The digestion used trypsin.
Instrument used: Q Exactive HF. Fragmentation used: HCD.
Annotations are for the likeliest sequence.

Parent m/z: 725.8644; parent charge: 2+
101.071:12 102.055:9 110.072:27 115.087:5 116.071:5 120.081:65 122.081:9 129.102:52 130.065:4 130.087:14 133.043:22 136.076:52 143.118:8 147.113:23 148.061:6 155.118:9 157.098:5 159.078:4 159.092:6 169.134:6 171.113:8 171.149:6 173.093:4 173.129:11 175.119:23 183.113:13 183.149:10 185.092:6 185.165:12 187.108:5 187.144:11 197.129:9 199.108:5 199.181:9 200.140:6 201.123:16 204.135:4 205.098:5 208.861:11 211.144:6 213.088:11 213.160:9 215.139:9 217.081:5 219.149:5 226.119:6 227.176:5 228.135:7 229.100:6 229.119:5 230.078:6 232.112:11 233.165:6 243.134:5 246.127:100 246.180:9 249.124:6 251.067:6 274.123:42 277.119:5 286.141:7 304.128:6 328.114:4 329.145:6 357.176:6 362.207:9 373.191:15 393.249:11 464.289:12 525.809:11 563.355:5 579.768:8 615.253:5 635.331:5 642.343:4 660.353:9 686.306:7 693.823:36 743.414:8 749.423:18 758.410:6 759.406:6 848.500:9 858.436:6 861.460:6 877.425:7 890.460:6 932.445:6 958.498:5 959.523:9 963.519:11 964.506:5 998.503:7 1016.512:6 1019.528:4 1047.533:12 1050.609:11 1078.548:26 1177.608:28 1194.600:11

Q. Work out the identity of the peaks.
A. y1 (147.11); y2 (246.18); y3 (393.25); y4 (464.29); y5 (563.36); y7 (749.42); y8 (848.50); y9 (963.52); y10 (1078.55); y11 (1177.61); b2 (274.12); b3 (373.19); y1-H2O (129.10); y1-NH3 (130.09); a1 (133.04); a2 (246.13); internal VGE (286.14); internal GEVA (357.18); immonium E (102.06); immonium F (120.08)

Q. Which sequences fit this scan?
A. C(cam)LVDDVGEVAFVK
Reliability: almost certain, 99%

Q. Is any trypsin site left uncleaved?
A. The peptide contains none.

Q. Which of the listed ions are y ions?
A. y1, y2, y3, y4, y5, y7, y8, y9, y10 and y11.

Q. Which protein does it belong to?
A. Transferrin-like domain-containing protein (pdam_00014712, A0A3M6U3U5, Pocillopora damicornis), residues 246 to 258.

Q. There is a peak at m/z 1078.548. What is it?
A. The peak at m/z 1078.548 is assigned to y10, which represents the last 10 residues (DDVGEVAFVK), charge 1+.